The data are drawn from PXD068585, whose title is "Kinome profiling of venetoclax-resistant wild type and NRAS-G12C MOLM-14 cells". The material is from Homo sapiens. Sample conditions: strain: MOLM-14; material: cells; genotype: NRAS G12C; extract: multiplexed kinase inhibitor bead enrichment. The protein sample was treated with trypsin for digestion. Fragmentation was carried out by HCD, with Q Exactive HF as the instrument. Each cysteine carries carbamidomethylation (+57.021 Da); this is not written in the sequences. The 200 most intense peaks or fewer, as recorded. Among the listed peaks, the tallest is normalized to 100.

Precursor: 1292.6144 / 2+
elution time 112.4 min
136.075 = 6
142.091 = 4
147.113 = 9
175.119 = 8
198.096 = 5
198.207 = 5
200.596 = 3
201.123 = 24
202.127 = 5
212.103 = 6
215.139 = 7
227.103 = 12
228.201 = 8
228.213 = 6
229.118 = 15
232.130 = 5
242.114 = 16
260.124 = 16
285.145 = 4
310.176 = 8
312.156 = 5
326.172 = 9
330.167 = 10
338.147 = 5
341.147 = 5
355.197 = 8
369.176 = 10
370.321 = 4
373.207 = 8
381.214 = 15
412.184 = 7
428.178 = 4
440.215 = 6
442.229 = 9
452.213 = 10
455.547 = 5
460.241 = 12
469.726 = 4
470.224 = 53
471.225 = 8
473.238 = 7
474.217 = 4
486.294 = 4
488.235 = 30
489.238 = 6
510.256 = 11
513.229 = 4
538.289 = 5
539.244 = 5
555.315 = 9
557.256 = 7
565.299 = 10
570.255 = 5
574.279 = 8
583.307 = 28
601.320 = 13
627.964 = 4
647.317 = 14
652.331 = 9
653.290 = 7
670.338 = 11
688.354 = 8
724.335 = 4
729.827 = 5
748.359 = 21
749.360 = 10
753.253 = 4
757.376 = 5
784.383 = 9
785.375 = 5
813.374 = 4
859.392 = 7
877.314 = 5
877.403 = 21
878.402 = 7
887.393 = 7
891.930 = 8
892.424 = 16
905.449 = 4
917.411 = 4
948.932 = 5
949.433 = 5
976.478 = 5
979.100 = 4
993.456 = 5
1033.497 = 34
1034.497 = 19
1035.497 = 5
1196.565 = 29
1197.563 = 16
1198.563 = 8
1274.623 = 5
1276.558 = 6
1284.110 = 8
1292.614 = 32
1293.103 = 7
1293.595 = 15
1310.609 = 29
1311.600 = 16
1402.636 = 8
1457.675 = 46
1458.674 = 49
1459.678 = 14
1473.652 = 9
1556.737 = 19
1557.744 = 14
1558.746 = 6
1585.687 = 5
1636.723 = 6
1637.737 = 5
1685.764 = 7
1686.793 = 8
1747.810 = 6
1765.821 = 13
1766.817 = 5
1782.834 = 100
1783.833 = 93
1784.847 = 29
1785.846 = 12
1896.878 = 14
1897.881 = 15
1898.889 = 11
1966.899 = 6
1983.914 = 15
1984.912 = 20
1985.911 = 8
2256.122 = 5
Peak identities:
mz,ion
147.113,y1 +K
310.176,y2 +Y
381.214,y3 +A
510.256,y4 +E
647.317,y5 +H
748.359,y6 +T
877.403,y7 +E
976.478,y8 +V
1033.497,y9 +G
1196.565,y10 +Y
1310.609,y11 +N
1457.675,y12 +F
1556.737,y13 +V
1685.764,y14 +E
1782.834,y15 +P
891.930,y15^2+
1896.878,y16 +N
948.932,y16^2+
1983.914,y17 +S
229.118,b2 +DI
330.167,b3 +T
488.235,b5 +GT
601.320,b6 +L
688.354,b7 +S
1274.623,b12
859.392,y7-18
1765.821,y15-17
1966.899,y17-17
312.156,b3-18
369.176,b4-18
470.224,b5-18
583.307,b6-18
670.338,b7-18
784.383,b8-18
785.375,b8-17
201.123,a2
460.241,a5
1284.110,prec-17^2+
1292.614,prec^2+
212.103,NP internal
215.139,IT internal
227.103,PE internal
242.114,TGT-18 internal
260.124,TGT internal
326.172,PEV internal
338.147,HEA internal
341.147,NPE internal
373.207,ITGT internal
428.178,SNPE internal
440.215,NPEV internal
473.238,PEVF internal
136.075,immonium Y
202.127,a2 M+1
471.225,b5-18 M+1
489.238,b5 M+1
749.360,y6 M+1
878.402,y7 M+1
892.424,y15^2+ M+1
949.433,y16^2+ M+1
1034.497,y9 M+1
1035.497,y9 M+2
1197.563,y10 M+1
1198.563,y10 M+2
1458.674,y12 M+1
1459.678,y12 M+2
1557.744,y13 M+1
1558.746,y13 M+2
1766.817,y15-17 M+1
1783.833,y15 M+1
1784.847,y15 M+2
1785.846,y15 M+3
1897.881,y16 M+1
1898.889,y16 M+2
1984.912,y17 M+1
1985.911,y17 M+2
Possible identities:
- DITGTLSNPEVFNYGVETHEAYK (prob. 0.99)
PTMs: none
Calculated monoisotopic mass: 2583.2129 Da
Precursor mass error: +0.5 ppm
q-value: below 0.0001
Taxon: Homo sapiens
Residues whose order the peaks leave open: D1-I2, G4-T5